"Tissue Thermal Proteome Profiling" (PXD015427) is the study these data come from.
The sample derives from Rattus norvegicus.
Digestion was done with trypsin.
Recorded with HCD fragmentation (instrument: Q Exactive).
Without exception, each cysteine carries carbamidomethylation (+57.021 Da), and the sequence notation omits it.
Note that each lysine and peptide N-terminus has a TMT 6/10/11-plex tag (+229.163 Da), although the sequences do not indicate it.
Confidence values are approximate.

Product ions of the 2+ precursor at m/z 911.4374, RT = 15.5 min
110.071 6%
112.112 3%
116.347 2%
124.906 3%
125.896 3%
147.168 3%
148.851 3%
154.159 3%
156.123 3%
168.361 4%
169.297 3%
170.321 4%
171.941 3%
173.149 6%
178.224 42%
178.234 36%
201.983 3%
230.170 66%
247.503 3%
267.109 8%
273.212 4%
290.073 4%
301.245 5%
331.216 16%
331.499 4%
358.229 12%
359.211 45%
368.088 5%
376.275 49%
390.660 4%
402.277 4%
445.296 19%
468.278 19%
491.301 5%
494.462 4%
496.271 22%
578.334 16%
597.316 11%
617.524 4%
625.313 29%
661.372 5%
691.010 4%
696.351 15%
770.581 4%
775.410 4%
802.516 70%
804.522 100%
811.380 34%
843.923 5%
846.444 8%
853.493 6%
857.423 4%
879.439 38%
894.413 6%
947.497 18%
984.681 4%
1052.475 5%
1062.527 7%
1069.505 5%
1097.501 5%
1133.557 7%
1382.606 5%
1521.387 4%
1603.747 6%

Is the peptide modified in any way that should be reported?
Modified: yes (oxidation on M9).

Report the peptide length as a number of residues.
Residues: 12.

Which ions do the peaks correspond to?
376.275 = y1 | 491.301 = y2 | 578.334 = y3 | 359.211 = b1 | 496.271 = b2 | 625.313 = b3 | 696.351 = b4 | 811.380 = b5 | 1097.501 = b8 | 661.372 = y4-CH4SO | 775.410 = y5-CH4SO | 947.497 = y7-CH4SO | 1062.527 = y8-CH4SO | 1133.557 = y9-CH4SO | 894.413 = b6-H2O | 1382.606 = b11-CH4SO | 331.216 = a1 | 468.278 = a2 | 597.316 = a3 | 1069.505 = a8 | 879.439 = parent-CH4SO²⁺ | 110.071 = immonium H | 230.170 = cleaved tag

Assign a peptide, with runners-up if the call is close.
EHEADTANM[+15.9949]SDK
P(correct): 0.99

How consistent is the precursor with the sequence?
That is an error of -0.8 ppm, since the calculated m/z is 911.4381.

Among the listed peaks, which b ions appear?
b1, b2, b3, b4, b5 and b8.

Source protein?
N(alpha)-acetyltransferase 15, NatA auxiliary subunit (Naa15, D3ZD89), residues 579 to 590.

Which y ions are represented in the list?
y1, y2 and y3.